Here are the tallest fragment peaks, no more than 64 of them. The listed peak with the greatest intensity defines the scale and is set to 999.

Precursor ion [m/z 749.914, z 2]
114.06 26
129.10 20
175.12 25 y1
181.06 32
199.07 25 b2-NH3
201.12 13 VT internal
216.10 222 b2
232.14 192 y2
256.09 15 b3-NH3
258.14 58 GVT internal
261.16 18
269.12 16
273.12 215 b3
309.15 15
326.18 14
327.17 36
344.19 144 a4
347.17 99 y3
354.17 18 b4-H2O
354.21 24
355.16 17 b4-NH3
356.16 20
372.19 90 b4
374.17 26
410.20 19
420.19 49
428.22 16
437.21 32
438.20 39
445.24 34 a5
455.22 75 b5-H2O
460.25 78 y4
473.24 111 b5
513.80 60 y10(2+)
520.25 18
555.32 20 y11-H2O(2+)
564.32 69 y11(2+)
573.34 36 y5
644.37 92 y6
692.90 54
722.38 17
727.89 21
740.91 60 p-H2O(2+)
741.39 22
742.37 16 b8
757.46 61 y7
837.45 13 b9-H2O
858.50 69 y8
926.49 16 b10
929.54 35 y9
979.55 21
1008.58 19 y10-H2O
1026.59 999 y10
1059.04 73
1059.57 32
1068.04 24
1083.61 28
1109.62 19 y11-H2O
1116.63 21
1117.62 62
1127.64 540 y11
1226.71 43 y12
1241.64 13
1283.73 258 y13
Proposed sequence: SQGVTPATIAILN[Deamidated]GR
Posterior probability: 99%
Other possibilities: none close
Mods: deamidation on N13 | Elemental formula: C64H111N19O22 | Share of listed intensity explained: 83% | Bond coverage: 13 of 14 | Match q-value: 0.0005 | Neutral mass: 1497.813 Da | Order taken from the database: S1-Q2

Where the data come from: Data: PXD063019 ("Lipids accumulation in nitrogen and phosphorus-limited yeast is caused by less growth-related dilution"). The study covers Yarrowia lipolytica and Rhodotorula toruloides. Recorded for this sample: strain: IFO0880; material: cells; method: label-free data-dependent acquisition, Orbitrap Fusion Lumos. The protease used was trypsin. The spectra were recorded with HCD fragmentation.